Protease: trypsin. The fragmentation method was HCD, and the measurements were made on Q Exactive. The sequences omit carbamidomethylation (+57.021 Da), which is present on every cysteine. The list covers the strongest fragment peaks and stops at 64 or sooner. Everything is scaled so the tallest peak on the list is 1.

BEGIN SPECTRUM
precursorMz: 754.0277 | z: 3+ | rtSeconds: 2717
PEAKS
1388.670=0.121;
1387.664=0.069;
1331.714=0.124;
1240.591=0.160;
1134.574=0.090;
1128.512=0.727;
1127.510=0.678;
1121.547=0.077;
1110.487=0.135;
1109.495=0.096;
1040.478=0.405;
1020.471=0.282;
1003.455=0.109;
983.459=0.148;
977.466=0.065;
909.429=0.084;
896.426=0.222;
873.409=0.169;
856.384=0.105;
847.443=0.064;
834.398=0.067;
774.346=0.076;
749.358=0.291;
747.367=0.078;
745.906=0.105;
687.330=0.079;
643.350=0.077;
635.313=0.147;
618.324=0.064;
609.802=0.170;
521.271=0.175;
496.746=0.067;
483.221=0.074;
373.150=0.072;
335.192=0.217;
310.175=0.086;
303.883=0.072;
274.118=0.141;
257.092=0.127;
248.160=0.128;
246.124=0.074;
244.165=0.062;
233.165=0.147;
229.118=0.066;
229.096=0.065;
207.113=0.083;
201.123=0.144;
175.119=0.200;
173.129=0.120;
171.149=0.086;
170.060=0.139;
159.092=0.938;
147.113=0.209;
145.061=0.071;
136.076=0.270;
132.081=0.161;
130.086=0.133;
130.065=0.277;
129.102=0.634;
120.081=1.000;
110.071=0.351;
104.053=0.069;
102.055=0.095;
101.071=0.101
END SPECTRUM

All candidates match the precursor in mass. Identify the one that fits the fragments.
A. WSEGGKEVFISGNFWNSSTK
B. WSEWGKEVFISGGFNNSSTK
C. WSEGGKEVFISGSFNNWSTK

C, peptide WSEGGKEVFISGSFNNWSTK. Looking at matched b and y ions, we get 12 for A, 5 for B and 16 for C.

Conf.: 99%
Peak identities: 147.113: y(1) | 248.160: y(2) | 335.192: y(3) | 521.271: y(4) | 635.313: y(5) | 749.358: y(6) | 896.426: y(7) | 983.459: y(8) | 1040.478: y(9) | 1127.510: y(10) | 1240.591: y(11) | 1387.664: y(12) | 274.118: b(2) | 774.346: b(7) | 873.409: b(8) | 1020.471: b(9) | 129.102: y(1)-H2O | 130.086: y(1)-NH3 | 1109.495: y(10)-H2O | 1110.487: y(10)-NH3 | 856.384: b(8)-NH3 | 1003.455: b(9)-NH3 | 246.124: a(2) | 145.061: internal SG | 173.129: internal IS-CO | 201.123: internal IS | 229.118: internal EV | 102.055: imm. E | 120.081: imm. F | 159.092: imm. W | 1128.512: y(10) iso1